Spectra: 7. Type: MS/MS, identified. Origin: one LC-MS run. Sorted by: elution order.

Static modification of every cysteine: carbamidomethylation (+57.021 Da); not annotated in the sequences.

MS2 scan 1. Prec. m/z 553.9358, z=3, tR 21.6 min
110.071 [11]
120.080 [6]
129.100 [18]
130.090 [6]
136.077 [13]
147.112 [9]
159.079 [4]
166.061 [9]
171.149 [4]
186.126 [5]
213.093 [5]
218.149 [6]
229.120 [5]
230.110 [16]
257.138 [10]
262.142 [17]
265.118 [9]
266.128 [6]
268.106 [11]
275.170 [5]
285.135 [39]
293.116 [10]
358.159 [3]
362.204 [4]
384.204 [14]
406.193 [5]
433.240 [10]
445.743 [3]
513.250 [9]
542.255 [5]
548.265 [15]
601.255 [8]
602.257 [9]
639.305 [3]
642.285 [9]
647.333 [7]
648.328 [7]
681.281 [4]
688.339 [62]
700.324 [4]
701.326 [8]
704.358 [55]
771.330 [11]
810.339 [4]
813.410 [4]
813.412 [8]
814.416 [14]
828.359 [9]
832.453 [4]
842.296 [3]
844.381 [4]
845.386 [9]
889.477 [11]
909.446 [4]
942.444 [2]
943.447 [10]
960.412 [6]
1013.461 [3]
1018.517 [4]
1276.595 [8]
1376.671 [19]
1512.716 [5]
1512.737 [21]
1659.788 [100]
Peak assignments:
147.112	y1 +K
218.149	y2 +A
275.170	y3 +G
362.204	y4 +S
433.240	y5 +A
548.265	y6 +D
647.333	y7 +V
704.358	y8 +G
832.453	y9 +K
889.477	y10 +G
1018.517	y11 +E
1276.595	y13 +EE
688.339	y14 2+ +V
1512.737	y15 +H
285.135	b2 +FH
384.204	b3 +V
513.250	b4 +E
642.285	b5 +E
771.330	b6 +E
828.359	b7 +G
1013.461	b9 +KG
129.100	y1-H2O
266.128	y6-NH3 2+
810.339	b7-H2O
257.138	a2
1659.788	precursor
186.126	int GK
229.120	int VE
358.159	int VEE
110.071	immonium H
120.080	immonium F
Best match: FHVEEEGKGVDASGAK (99%)
PTMs: none
Error: -2.7 ppm

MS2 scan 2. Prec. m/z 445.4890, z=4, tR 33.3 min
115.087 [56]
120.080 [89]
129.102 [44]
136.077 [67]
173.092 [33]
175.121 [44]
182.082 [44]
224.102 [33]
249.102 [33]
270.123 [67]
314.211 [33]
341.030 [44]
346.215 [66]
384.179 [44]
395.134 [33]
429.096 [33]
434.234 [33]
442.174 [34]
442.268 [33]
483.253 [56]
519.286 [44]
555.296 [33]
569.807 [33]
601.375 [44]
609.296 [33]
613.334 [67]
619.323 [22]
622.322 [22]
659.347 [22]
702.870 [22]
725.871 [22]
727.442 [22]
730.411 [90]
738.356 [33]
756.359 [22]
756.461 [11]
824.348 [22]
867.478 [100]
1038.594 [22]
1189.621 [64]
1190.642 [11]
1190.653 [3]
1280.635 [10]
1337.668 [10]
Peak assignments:
175.121	y1 +R
601.375	y5
730.411	y6 +E
867.478	y7 +H
434.234	y7 2+
519.286	y9 2+ +GI
569.807	y10 2+ +T
613.334	y11 2+ +S
483.253	b6
115.087	a2
Best match: AAVPSGASTGIHEALELR (90%)
PTMs: none
Error: -3.0 ppm

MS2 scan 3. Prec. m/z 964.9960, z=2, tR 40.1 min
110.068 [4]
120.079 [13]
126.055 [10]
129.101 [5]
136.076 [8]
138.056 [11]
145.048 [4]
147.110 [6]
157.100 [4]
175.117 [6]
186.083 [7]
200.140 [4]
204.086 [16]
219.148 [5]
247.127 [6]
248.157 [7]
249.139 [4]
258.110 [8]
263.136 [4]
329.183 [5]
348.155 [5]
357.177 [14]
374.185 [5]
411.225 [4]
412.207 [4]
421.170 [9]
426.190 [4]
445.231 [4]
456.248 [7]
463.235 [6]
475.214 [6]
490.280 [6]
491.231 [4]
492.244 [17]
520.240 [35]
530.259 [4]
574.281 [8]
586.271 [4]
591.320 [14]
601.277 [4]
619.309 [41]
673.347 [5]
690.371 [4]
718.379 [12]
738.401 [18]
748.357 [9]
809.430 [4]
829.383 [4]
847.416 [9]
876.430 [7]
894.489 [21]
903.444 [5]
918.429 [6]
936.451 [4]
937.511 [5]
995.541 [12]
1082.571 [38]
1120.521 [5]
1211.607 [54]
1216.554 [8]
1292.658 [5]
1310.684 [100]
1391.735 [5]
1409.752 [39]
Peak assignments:
147.110	y1 +K
490.280	y4 +TIE
738.401	y6 +FT
894.489	y8 +GV
995.541	y9 +T
1082.571	y10 +S
1211.607	y11 +E
1310.684	y12 +V
1409.752	y13 +V
157.100	b2 +VG
357.177	b4 +AE
520.240	b5 +Y
619.309	b6 +V
718.379	b7 +V
847.416	b8 +E
1292.658	y12-H2O
1391.735	y13-H2O
129.101	a2
200.140	a3
329.183	a4
492.244	a5
258.110	int GAE
421.170	int GAEY
445.231	int TTIE
120.079	immonium F
136.076	immonium Y
Best match: VGAEYVVESTGVFTTIEK (99%)
PTMs: none
Error: -0.2 ppm

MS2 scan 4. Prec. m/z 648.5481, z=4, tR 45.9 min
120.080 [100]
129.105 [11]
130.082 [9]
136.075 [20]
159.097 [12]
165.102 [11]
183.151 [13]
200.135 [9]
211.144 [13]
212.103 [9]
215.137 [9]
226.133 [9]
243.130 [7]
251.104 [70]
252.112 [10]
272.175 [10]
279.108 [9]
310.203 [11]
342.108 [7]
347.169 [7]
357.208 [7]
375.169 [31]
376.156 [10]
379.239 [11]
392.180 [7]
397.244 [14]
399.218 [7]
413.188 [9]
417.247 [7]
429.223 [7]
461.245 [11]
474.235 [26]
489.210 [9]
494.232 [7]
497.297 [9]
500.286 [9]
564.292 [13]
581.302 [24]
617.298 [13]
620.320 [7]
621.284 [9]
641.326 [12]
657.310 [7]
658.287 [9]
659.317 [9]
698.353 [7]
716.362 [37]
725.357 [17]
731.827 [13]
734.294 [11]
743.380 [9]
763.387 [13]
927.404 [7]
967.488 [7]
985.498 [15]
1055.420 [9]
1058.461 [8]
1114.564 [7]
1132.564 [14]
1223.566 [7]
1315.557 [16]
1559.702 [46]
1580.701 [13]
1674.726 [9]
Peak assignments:
1058.461	y8
1315.557	y10 +EQ
658.287	y10 2+
731.827	y11 2+ +F
1559.702	y12 +P
1674.726	y13 +D
376.156	b3 +DYP
251.104	a2
397.244	int PIVS
120.080	immonium F
136.075	immonium Y
Best match: DYPIVSIEDPFEQDHWDAWTK (90%)
PTMs: none
Error: -0.7 ppm

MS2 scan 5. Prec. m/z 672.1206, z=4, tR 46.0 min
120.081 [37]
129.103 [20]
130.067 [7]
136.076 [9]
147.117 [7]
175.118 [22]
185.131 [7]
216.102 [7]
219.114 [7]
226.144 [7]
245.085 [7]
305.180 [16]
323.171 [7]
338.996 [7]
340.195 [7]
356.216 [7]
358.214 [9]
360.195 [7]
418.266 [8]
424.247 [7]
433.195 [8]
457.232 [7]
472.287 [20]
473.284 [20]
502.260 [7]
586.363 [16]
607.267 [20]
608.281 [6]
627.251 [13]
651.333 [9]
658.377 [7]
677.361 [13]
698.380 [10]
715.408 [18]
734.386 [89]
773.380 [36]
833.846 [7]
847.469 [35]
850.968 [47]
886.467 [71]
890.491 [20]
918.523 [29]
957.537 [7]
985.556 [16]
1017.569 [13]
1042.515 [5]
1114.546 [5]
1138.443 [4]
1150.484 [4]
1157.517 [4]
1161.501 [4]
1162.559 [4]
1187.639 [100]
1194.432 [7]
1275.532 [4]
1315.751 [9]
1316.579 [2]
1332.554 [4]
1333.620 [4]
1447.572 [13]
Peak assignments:
175.118	y1 +R
360.195	y3 +NA
473.284	y4 +I
586.363	y5 +I
715.408	y6 +E
358.214	y6 2+
1187.639	y10
1315.751	y11 +K
658.377	y11 2+
850.968	y16 2+
773.380	b7
886.467	b8 +L
698.380	y6-NH3
323.171	b3-H2O
677.361	b14-NH3 2+
356.216	int EII
120.081	immonium F
Best match: KPDIDGFLVGGASLKPEFVEIINAR (90%)
PTMs: none
Error: -0.2 ppm

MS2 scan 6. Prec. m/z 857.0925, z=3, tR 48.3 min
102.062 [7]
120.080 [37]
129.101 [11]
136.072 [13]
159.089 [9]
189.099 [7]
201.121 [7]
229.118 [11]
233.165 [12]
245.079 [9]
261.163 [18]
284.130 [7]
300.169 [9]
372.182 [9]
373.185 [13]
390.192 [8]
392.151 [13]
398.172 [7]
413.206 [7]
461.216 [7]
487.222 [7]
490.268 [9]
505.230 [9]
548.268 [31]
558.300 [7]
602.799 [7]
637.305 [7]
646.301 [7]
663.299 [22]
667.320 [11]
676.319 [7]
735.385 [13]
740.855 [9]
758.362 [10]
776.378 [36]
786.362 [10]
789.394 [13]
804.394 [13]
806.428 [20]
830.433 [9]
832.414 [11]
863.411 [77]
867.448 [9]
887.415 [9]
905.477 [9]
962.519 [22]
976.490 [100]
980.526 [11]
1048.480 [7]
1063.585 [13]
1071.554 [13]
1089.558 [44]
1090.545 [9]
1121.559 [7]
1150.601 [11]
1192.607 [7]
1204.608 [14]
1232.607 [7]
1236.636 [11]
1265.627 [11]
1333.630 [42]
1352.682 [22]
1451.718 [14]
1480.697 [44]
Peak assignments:
390.192	y3 +ENK
548.268	y5 +GT
663.299	y6 +D
776.378	y7 +L
863.411	y8 +S
1236.636	y11 +FII
490.268	b4
804.394	b7 +ADQ
976.490	b9 +TA
1089.558	b10 +I
1204.608	b11 +D
602.799	b11 2+
1333.630	b12 +E
667.320	b12 2+
1480.697	b13 +F
740.855	b13 2+
1090.545	b20 2+
372.182	y3-H2O
758.362	y7-H2O
373.185	b3-H2O
887.415	b8-H2O
1071.554	b10-H2O
229.118	int ID
233.165	int FI-CO
245.079	int DE
261.163	int FI
505.230	int IDEF
120.080	immonium F
Best match: KFDVADQTAIDEFIISLDGTENK (99%)
PTMs: none
Error: -1.5 ppm

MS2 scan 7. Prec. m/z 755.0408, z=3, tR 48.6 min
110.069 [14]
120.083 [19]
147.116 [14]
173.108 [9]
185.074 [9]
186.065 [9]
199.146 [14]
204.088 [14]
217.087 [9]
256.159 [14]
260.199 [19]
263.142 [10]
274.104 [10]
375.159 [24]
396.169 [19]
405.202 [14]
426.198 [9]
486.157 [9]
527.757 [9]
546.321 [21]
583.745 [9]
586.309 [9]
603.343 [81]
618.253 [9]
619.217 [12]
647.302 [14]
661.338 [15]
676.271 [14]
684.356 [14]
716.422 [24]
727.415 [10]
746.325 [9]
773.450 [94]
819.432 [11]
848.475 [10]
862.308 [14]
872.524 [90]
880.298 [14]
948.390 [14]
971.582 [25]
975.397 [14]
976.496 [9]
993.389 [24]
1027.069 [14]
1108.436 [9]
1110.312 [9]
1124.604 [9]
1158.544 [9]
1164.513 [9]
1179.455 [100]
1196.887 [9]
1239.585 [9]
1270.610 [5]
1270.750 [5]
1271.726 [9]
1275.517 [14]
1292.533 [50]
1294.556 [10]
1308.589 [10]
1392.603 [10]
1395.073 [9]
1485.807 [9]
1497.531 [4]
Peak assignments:
260.199	y2 +IK
546.321	y5 +TGQ
603.343	y6 +G
716.422	y7 +L
773.450	y8 +G
872.524	y9 +V
971.582	y10 +V
1270.750	y13 +ADI
274.104	b3 +SGE
619.217	b6 +TED
880.298	b8 +CT
993.389	b9 +I
1179.455	b11 +AD
1292.533	b12 +I
586.309	y6-NH3
199.146	int VV
Best match: SGETEDCTIADIVVGLGTGQIK (99%)
PTMs: only the fixed ones
Error: -1.9 ppm

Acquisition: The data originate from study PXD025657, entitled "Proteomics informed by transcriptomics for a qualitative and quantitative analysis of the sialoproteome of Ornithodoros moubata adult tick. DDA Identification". The biological source of the sample is Ornithodoros moubata. Saliva of adult Ornithodoros moubata ticks was analysed separately for females and males to characterise the salivary proteome. Three biological replicate saliva pools per sex were run by label-free DDA LC-MS/MS. Saliva pooled per sample, in-solution trypsin digestion after DTT reduction and iodoacetamide alkylation; nanoLC C18 gradient 7-40% ACN over 45 min; TripleTOF 6600+ in DDA positive mode. Conditions of this sample: material: saliva; time: adult. Cleaved with trypsin. Data acquired on TripleTOF 6600.